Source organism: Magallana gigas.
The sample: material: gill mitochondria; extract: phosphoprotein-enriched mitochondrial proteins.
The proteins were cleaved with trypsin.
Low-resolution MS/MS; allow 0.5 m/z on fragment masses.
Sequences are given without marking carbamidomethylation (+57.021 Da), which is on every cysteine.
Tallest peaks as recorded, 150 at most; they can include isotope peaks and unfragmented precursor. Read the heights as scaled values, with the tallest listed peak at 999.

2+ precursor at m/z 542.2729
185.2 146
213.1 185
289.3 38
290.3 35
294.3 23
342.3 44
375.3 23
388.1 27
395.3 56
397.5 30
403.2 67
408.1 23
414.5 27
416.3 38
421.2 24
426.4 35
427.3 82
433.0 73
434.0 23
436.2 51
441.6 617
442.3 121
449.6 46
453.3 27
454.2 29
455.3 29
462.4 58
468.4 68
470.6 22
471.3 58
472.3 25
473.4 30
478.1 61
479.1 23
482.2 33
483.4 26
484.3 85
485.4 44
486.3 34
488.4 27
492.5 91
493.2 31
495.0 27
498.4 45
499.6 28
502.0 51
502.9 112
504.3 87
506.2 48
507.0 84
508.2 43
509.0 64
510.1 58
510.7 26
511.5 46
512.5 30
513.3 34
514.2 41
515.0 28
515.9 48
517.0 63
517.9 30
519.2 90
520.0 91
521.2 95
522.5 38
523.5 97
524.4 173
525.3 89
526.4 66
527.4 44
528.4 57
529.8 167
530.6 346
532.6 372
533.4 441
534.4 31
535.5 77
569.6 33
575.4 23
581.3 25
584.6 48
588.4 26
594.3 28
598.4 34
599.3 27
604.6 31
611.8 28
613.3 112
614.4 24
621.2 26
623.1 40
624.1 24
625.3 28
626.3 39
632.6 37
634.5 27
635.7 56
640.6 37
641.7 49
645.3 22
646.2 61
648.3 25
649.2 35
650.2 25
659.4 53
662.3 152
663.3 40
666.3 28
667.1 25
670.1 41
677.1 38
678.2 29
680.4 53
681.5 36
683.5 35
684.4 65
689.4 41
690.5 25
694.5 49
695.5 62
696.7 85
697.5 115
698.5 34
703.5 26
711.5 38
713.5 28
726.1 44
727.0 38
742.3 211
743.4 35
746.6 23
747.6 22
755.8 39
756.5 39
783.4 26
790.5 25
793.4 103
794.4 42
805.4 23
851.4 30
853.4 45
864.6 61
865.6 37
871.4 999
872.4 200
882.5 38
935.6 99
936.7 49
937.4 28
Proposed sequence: VIEEAM[Oxidation]TFK (confident, 98%)
Elemental formula: C48H78N10O16S
Bond coverage: 3 of 8
Interpreted peaks: a2 185.2 | b2 213.1 | b3 342.3 | b4 471.3 | b4 13C 472.3 | b5-H2O or y4-H2O 524.4 | p-H2O^2 533.4 | y5 613.3 | y5 13C 614.4 | y6 742.3 | y6 13C 743.4 | y7 871.4 | y7 13C 872.4